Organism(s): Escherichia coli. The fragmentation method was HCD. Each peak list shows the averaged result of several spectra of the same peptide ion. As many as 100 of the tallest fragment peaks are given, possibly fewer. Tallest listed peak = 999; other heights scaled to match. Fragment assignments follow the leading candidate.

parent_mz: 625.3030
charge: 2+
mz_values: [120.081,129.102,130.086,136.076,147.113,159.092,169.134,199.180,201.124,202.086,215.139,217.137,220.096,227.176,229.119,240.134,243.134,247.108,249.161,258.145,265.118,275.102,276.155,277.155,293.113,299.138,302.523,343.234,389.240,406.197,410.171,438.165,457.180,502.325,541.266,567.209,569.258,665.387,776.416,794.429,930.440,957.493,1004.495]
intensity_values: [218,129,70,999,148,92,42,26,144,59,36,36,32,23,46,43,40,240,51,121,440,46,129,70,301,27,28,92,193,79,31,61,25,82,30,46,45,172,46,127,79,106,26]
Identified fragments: 147.113 (y1) | 276.155 (y2) | 389.240 (y3) | 502.325 (y4) | 665.387 (y5) | 794.429 (y6) | 957.493 (y7) | 293.113 (b2) | 129.102 (y1-H2O) | 130.086 (y1-NH3) | 258.145 (y2-H2O) | 776.416 (y6-H2O) | 275.102 (b2-H2O) | 438.165 (b3-H2O) | 567.209 (b4-H2O) | 265.118 (a2) | 199.180 (int II-CO) | 215.139 (int IE-CO) | 227.176 (int II) | 243.134 (int IE) | 249.161 (int YI-CO) | 277.155 (int YI) | 406.197 (int EYI) | 569.258 (int YEYI) | 136.076 (imm. Y)
First choice: EYYEYIIEK (0.99)
Modifications: none | Monoisotopic mass: 1248.5914 Da | Cleavages seen: 7 of 8